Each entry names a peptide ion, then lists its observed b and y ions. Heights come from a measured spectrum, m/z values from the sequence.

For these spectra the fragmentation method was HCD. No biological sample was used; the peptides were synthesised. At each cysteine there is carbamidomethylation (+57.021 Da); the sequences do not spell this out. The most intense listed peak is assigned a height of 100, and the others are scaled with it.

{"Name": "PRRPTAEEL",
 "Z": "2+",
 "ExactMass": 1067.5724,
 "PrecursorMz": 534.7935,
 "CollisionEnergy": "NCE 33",
 "mz_array": [132.102, 254.161, 261.145, 304.685, 340.204, 404.725, 410.262, 461.224, 469.246, 486.267, 659.325, 815.426],
 "intensity_array": [34, 21, 8, 10, 16, 83, 22, 22, 100, 19, 26, 23],
 "ion": ["y1", "b2", "y2", "b5^2", "b6^2", "b7^2", "b3", "y4", "b8^2", "y8^2", "y6", "y7"]}

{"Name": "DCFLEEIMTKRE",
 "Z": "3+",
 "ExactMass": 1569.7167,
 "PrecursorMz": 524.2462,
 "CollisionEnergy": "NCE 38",
 "mz_array": [148.060, 267.156, 276.065, 304.162, 332.676, 389.218, 423.133, 432.257, 453.739, 518.261, 533.304, 574.803, 648.337, 664.345, 777.429, 906.471, 1035.514, 1148.598],
 "intensity_array": [16, 3, 54, 15, 12, 12, 8, 19, 11, 24, 65, 23, 15, 100, 57, 56, 58, 6],
 "ion": ["y1", "y4^2", "b2", "y2", "y5^2", "y6^2", "b3", "y3", "y7^2", "y8^2", "y4", "y9^2", "y10^2", "y5", "y6", "y7", "y8", "y9"]}

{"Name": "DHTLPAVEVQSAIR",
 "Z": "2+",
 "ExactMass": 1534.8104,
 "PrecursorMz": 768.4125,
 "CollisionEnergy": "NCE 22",
 "mz_array": [175.119, 253.093, 354.141, 446.272, 467.225, 535.304, 574.331, 591.846, 635.315, 673.399, 710.899, 734.383, 802.442, 863.426, 901.510, 962.494, 972.547, 1069.600, 1182.684, 1283.732],
 "intensity_array": [1, 19, 19, 2, 41, 2, 1, 1, 1, 3, 6, 4, 6, 2, 2, 1, 2, 100, 13, 14],
 "ion": ["y1", "b2", "b3", "y4", "b4", "y10^2", "y5", "y11^2", "b6", "y6", "y13^2", "b7", "y7", "b8", "y8", "b9", "y9", "y10", "y11", "y12"]}

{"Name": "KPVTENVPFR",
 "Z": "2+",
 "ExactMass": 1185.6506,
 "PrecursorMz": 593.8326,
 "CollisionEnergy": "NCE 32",
 "mz_array": [175.119, 226.155, 325.223, 518.309, 529.785, 632.352, 761.394, 768.425, 862.442, 961.510, 1012.546, 1058.563],
 "intensity_array": [13, 15, 12, 5, 36, 12, 16, 4, 72, 40, 3, 100],
 "ion": ["y1", "b2", "b3", "y4", "y9^2", "y5", "y6", "b7", "y7", "y8", "b9", "y9"]}

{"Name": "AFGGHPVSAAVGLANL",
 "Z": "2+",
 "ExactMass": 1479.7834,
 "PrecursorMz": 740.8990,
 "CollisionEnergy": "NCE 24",
 "mz_array": [132.102, 219.113, 246.145, 317.182, 430.266, 448.225, 470.215, 487.287, 497.759, 526.270, 582.812, 586.356, 618.330, 666.336, 675.352, 753.368, 824.405, 895.442, 994.510, 1051.532, 1164.616, 1235.653],
 "intensity_array": [9, 4, 85, 36, 6, 10, 10, 16, 12, 100, 94, 11, 59, 18, 38, 4, 14, 47, 89, 94, 59, 69],
 "ion": ["y1", "b2", "y2", "y3", "y4", "b10^2", "b5", "y5", "b11^2", "b12^2", "b13^2", "y6", "b14^2", "b7", "b15^2", "b8", "b9", "b10", "b11", "b12", "b13", "b14"]}

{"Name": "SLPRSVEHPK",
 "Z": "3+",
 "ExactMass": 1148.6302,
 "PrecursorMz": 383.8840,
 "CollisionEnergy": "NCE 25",
 "mz_array": [201.123, 244.166, 475.264, 531.806],
 "intensity_array": [6, 11, 100, 1],
 "ion": ["b2", "y2", "y8^2", "y9^2"]}

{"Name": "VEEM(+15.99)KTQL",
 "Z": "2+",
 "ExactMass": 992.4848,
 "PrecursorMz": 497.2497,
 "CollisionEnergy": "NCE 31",
 "mz_array": [132.102, 229.118, 260.160, 358.161, 361.208, 383.194, 431.702, 447.715, 489.303, 505.196, 633.291, 636.339, 734.339, 765.381, 862.398, 894.424],
 "intensity_array": [18, 100, 7, 10, 5, 7, 5, 5, 23, 4, 3, 22, 7, 66, 5, 36],
 "ion": ["y1", "b2", "y2", "b3", "y3", "y6^2", "b7^2", "y7^2", "y4", "b4", "b5", "y5", "b6", "y6", "b7", "y7"]}

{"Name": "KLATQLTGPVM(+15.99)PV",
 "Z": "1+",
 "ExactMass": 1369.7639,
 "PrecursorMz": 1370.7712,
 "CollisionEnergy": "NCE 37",
 "mz_array": [215.139, 313.223, 362.174, 542.330, 655.414, 756.461, 813.483, 910.536, 1009.604],
 "intensity_array": [100, 40, 63, 34, 64, 37, 53, 22, 30],
 "ion": ["y2", "b3", "y3", "b5", "b6", "b7", "b8", "b9", "b10"]}

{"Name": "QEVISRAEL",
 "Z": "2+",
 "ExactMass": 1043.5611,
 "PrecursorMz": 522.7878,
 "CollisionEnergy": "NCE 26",
 "mz_array": [132.102, 258.108, 261.145, 344.703, 357.177, 394.237, 457.241, 470.261, 488.283, 557.293, 575.315, 688.399, 784.431, 787.467, 913.474, 916.510],
 "intensity_array": [35, 23, 1, 10, 12, 5, 20, 1, 10, 9, 100, 77, 2, 62, 22, 8],
 "ion": ["y1", "b2", "y2", "y6^2", "b3", "y7^2", "b8^2", "b4", "y4", "b5", "y5", "y6", "b7", "y7", "b8", "y8"]}

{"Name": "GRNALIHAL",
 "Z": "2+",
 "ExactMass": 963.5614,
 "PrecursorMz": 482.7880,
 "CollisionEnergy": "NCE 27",
 "mz_array": [132.102, 203.139, 340.198, 381.722, 417.241, 453.282, 512.294, 625.378, 762.437],
 "intensity_array": [4, 7, 18, 100, 55, 2, 11, 71, 9],
 "ion": ["y1", "y2", "y3", "b7^2", "b8^2", "y4", "b5", "b6", "b7"]}

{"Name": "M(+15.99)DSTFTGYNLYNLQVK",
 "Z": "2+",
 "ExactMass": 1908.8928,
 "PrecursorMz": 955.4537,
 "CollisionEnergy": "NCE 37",
 "mz_array": [147.113, 246.181, 263.070, 350.102, 374.240, 451.149, 487.324, 601.367, 764.430, 877.514, 991.557, 1154.620, 1211.642, 1312.690, 1459.758],
 "intensity_array": [12, 15, 100, 16, 14, 2, 23, 21, 20, 9, 12, 4, 12, 11, 2],
 "ion": ["y1", "y2", "b2", "b3", "y3", "b4", "y4", "y5", "y6", "y7", "y8", "y9", "y10", "y11", "y12"]}